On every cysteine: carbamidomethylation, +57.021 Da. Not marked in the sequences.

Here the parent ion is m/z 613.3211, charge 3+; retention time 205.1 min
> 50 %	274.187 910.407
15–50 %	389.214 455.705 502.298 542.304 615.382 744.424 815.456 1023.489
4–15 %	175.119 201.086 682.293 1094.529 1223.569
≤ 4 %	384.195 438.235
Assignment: VVEHGCIDLAELLDVR (confident)
Mods: only the fixed ones
Formula: C79H132N22O26S
Calculated monoisotopic mass: 1836.9404 Da
Error: +0.6 ppm
Share of listed intensity explained: 94%
Bond coverage: 9 of 15
Protein match: P-loop guanosine triphosphatase-dependent zinc chaperone (zinU, Q88E29)
Protein positions: 184-199
Species: Pseudomonas putida
Neutral mass: 1836.941 Da
Residues whose order the peaks leave open: V1-C6, I7-D8
Fragment matches: 175.119: y1; 201.086: internal-AE; 274.187: y2; 389.214: y3; 455.705: b8²⁺; 502.298: y4; 615.382: y5; 682.293: b6; 744.424: y6; 815.456: y7; 910.407: b8; 1023.489: b9; 1094.529: b10; 1223.569: b11

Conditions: Organism(s): Pseudomonas putida KT2440. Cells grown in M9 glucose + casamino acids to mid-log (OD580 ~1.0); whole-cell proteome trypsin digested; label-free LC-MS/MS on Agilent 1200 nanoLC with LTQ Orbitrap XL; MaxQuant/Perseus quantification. Experimental condition: strain: PaW85 (KT2440 isogenic); material: whole cells; genotype: wild type; medium: M9 glucose + casamino acids; time: mid-log phase. The protein sample was treated with trypsin for digestion. Instrument for these spectra: LTQ Orbitrap XL.